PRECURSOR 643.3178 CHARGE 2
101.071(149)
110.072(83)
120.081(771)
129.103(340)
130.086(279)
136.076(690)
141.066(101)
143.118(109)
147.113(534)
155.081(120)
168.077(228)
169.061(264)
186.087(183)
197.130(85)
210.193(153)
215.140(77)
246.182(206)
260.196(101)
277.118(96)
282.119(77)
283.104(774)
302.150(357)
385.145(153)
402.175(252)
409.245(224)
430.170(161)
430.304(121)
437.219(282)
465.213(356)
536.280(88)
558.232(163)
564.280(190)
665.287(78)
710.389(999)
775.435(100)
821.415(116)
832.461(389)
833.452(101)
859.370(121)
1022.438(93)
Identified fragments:
  147.113 y1 +K
  246.182 y2 +V
  409.245 y3 +Y
  710.389 y6 +PGF
  186.087 b2 +QG
  129.103 y1-18
  130.086 y1-17
  821.415 y7-18
  168.077 b2-18
  169.061 b2-17
  282.119 b3-18
  283.104 b3-17
  430.170 b4-17
  558.232 b5-18
  859.370 b8-18
  1022.438 b9-18
  101.071 a1
  155.081 PG internal
  277.118 FE internal
  302.150 PGF internal
  465.213 PGFY internal
  564.280 PGFYV internal
  120.081 imm F
  136.076 imm Y
ID: QGNFEPGFYVK - strong
Modified residues: none; Precursor mass error: +5.6 ppm; Explained intensity: 77%; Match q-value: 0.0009; From protein: Uncharacterized oxidoreductase YkwC (ykwC, O34948); Neutral mass: 1284.621 Da; Peptide ends: one end was not made by the enzyme; Residues the ladder does not order: Q1-G2, N3-E5, P6-F8

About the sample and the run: Taxonomy: Bacillus subtilis subsp. subtilis str. 168. Recorded for this sample: strain: 168. Digested with trypsin. Instrument = Q Exactive.